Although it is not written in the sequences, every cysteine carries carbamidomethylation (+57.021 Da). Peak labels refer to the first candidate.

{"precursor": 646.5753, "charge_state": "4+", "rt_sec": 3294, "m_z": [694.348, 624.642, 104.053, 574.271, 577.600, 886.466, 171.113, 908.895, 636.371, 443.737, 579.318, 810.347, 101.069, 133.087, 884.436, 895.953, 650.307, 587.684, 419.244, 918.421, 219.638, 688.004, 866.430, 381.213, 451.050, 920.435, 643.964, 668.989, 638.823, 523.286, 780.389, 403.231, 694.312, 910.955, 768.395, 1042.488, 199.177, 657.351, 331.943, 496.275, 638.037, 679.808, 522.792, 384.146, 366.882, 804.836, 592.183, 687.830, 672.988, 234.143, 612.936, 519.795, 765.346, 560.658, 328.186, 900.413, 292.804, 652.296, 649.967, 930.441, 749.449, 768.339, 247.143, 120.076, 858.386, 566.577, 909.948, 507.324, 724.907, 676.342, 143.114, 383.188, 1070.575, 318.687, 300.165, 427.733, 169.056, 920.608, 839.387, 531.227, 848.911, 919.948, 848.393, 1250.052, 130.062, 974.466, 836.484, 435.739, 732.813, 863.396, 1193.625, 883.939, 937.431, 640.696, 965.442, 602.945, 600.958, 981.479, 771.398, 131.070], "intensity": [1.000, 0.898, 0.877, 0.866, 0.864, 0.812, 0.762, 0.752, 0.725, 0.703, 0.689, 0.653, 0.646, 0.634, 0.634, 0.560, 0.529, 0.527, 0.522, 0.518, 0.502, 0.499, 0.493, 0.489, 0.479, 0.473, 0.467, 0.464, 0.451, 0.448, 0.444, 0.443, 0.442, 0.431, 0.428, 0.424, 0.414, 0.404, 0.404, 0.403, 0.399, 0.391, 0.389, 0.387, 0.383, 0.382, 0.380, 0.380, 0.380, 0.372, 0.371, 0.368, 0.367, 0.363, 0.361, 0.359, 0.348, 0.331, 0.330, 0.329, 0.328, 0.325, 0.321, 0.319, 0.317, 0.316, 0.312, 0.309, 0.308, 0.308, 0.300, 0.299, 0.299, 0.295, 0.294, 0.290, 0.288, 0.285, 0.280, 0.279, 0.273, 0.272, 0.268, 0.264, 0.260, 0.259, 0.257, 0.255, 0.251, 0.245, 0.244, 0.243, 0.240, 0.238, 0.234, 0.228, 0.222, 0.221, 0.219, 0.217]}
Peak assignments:
- y2 +SK, 234.143
- y3 +F, 381.213
- y5 +AA, 523.286
- y6 +L, 636.371
- y6 2+, 318.687
- y7 +I, 749.449
- y8 +S, 836.484
- y16 2+, 866.430
- y17 2+ +S, 909.948
- b2 +GI, 171.113
- b6, 579.318
- b7 +D, 694.348
- b15 2+, 765.346
- b19 2+, 974.466
- b7-H2O, 676.342
- b18-H2O 2+, 908.895
- b19-H2O 2+, 965.442
- a2, 143.114
- imm Q, 101.069
Matches:
1) GIHSAIDASQTPDVVFASILAAFSK, carrying a potassium ion in place of a proton (+37.956 Da) at an undetermined site (0.90)
Source protein: Adenylate kinase 2, mitochondrial (AK2, P54819); Neutral mass: 2582.272 Da

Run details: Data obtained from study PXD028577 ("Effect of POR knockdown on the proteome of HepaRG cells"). This one is from Homo sapiens. Enzyme: trypsin. Which instrument? 6550 iFunnel Q-TOF LC/MS.